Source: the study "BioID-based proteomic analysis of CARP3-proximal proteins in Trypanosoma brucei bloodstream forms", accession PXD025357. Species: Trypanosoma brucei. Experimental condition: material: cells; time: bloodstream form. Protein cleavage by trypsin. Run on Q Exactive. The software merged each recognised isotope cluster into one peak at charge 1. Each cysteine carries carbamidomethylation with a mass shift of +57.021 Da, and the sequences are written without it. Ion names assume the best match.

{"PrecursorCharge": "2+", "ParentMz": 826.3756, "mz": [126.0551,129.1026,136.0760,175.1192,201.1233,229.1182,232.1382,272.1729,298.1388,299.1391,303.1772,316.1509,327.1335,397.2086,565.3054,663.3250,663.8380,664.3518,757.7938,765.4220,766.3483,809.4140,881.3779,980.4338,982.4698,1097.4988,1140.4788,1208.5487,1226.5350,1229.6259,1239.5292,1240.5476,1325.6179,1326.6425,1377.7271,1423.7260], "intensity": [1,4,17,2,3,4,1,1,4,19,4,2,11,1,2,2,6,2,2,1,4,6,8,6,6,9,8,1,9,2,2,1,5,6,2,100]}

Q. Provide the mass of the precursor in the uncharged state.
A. 1650.737 Da, the result of (m/z minus 1.00728) times 2.

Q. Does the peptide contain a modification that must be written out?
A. No modification to report.

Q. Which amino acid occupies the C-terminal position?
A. Arginine, written R.

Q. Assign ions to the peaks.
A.
y1+ 175.1192
y2+ 232.1382
y3+ 303.1772
y5+ 565.3054
y7+ 765.4220
y9+ 982.4698
y10+ 1097.4988
y11+ 1226.5350
y12+ 1325.6179
b2+ 327.1335
y11-H2O+ 1208.5487
a2+ 299.1391
immonium Y 136.0760

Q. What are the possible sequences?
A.
1. YYVEDGCTVYVAGR [0.99]

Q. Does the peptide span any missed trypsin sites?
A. Missed cleavages: none.

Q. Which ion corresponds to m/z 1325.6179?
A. m/z 1325.6179 is due to y12+, that is, the last 12 residues (VEDGCTVYVAGR), charge 1+.